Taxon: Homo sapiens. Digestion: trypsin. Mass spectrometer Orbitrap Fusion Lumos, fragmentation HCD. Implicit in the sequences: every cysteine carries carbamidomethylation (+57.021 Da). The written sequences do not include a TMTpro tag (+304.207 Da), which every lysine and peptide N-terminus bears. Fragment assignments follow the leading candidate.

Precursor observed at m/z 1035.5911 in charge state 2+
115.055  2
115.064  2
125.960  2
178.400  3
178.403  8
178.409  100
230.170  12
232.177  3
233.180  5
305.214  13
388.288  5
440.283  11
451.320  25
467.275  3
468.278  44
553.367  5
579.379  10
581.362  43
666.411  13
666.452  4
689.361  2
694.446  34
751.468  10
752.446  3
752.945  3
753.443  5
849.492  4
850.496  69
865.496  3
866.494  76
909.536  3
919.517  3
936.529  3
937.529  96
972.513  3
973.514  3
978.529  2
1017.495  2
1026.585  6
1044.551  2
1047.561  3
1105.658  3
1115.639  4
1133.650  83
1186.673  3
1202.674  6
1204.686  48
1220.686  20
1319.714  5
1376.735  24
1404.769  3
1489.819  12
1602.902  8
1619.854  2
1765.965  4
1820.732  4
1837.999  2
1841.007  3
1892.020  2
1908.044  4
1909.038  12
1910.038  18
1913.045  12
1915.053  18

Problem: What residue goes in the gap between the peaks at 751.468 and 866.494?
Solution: The two peaks differ by 115.026; this matches aspartate (D), residue mass 115.027.

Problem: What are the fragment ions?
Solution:
- 451.320: y1
- 579.379: y2
- 666.411: y3
- 753.443: y4
- 850.496: y5
- 1204.686: y9
- 1319.714: y10
- 1376.735: y11
- 1489.819: y12
- 1602.902: y13
- 468.278: b1
- 581.362: b2
- 694.446: b3
- 751.468: b4
- 866.494: b5
- 937.529: b6
- 1133.650: b8
- 1220.686: b9
- 1404.769: b11
- 1619.854: b13
- 1186.673: y9-H2O
- 919.517: b6-H2O
- 1115.639: b8-H2O
- 1202.674: b9-H2O
- 440.283: a1
- 553.367: a2
- 666.452: a3
- 909.536: a6
- 1105.658: a8
- 1026.585: precursor-H2O++
- 305.214: cleaved tag

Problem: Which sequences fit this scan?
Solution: YLLGDAPVSPSSQK, very strong